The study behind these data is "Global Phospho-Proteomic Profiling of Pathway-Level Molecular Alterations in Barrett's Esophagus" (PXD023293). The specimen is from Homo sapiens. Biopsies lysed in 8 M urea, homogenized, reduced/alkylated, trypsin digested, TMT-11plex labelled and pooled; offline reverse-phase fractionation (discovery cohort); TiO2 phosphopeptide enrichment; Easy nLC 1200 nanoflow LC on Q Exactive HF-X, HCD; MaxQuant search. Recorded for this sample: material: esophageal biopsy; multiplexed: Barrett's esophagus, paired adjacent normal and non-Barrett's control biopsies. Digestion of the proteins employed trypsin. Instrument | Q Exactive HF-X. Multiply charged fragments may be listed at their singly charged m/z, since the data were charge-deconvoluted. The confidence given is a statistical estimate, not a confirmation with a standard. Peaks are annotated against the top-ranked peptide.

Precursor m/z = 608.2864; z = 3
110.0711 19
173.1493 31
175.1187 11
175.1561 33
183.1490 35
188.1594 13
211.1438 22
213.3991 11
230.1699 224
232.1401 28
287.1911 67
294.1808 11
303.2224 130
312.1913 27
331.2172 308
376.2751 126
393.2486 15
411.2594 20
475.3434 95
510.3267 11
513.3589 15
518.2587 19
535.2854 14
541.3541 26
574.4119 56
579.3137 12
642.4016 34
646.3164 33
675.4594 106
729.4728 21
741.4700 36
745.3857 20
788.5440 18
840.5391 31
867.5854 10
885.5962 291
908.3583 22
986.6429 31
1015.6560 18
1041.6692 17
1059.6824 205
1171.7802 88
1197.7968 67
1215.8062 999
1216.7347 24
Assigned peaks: 175.12 -> y1+, 230.17 -> tag ion, 232.14 -> y2+, 518.26 -> b3+, 646.32 -> b4+, 745.39 -> b5+, 908.36 -> y8+
Peptide matches:
1. (+229.16)-AGC(+57.02)QVVAPSDMMDGR (0.90)
Formula: C70[13C]4H124N21[15N]O25S3; Share of listed intensity explained: 10%; Bonds covered: 6 of 14; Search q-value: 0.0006; From protein: Delta-aminolevulinic acid dehydratase (ALAD, P13716); Location: 160-174; Species: Homo sapiens; Residues whose order the peaks leave open: A1-C3, V6-A7, P8-D13